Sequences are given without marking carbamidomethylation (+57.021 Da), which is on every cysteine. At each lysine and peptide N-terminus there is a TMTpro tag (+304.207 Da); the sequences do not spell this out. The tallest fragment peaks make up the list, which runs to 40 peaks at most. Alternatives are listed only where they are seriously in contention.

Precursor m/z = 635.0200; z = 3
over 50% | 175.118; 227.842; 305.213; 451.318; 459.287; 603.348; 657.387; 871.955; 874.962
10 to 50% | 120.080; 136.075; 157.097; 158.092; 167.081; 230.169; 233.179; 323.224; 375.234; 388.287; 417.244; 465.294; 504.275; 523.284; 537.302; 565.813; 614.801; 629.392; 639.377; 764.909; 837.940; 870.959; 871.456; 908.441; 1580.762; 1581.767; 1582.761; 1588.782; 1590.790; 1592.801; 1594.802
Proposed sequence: EKEFQEELSR
Assignment confidence: 90%
Elemental formula: C71[13C]14H137N17[15N]4O27
Calculated monoisotopic mass: 1902.0344 Da
Error: +2.0 ppm
Intensity explained: 19%
Protein match: Centromere protein F (CENPF, P49454)
Residues: 393-402
Protein's organism: Homo sapiens
Peak annotations: y1 = 175.12; y3 = 375.23; y4 = 504.28; y7 = 908.44; b7^2+ = 764.91; y1-17 = 158.09; F immonium = 120.08; tag ion = 305.21

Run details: The material is from Homo sapiens. Sample details: method: TMTpro 18-plex, Orbitrap HCD MS2. Enzyme: trypsin. Acquired with HCD fragmentation.